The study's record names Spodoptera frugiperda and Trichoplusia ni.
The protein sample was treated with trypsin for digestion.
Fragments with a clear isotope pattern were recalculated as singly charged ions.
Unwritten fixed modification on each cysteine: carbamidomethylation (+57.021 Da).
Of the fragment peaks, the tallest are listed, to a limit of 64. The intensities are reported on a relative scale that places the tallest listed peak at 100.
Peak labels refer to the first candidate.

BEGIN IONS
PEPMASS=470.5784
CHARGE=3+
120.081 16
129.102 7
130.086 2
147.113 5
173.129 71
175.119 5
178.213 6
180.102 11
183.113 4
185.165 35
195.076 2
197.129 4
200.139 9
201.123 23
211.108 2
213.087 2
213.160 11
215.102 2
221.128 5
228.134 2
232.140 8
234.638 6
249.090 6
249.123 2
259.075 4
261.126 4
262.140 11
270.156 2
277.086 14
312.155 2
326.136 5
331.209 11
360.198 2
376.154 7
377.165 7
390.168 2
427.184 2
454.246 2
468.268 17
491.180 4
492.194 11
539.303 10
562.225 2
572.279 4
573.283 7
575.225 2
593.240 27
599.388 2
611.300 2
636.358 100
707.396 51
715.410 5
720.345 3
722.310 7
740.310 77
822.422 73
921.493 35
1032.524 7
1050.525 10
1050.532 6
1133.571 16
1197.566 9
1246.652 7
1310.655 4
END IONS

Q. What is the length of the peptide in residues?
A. 13 residues.

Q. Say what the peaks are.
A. 175.119 is y1, 232.140 is y2, 331.209 is y3, 468.268 is y4, 234.638 is y4²⁺, 539.303 is y5, 270.156 is y5²⁺, 636.358 is y6, 707.396 is y7, 822.422 is y8, 921.493 is y9, 1050.532 is y10, 1197.566 is y11, 1310.655 is y12, 213.160 is b2, 360.198 is b3, 1032.524 is y10-H2O, 1133.571 is y11-CH4SO, 1246.652 is y12-CH4SO, 185.165 is a2, 215.102 is int VD, 249.090 is int M[+15.9949]E-CO, 259.075 is int M[+15.9949]E-H2O, 261.126 is int LM[+15.9949], 277.086 is int M[+15.9949]E, 376.154 is int M[+15.9949]EV, 390.168 is int LM[+15.9949]E, 491.180 is int M[+15.9949]EVD

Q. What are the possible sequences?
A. VLM[+15.9949]EVDAPAHVGR
Conf.: 99%

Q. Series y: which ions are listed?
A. y1, y2, y3, y4, y5, y6, y7, y8, y9, y10, y11 and y12.

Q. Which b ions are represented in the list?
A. b2 and b3.

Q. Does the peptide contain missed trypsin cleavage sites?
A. No missed sites.

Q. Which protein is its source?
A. Beta-hexosaminidase (FDL, D3GGI7, Trichoplusia ni), residues 335 to 347.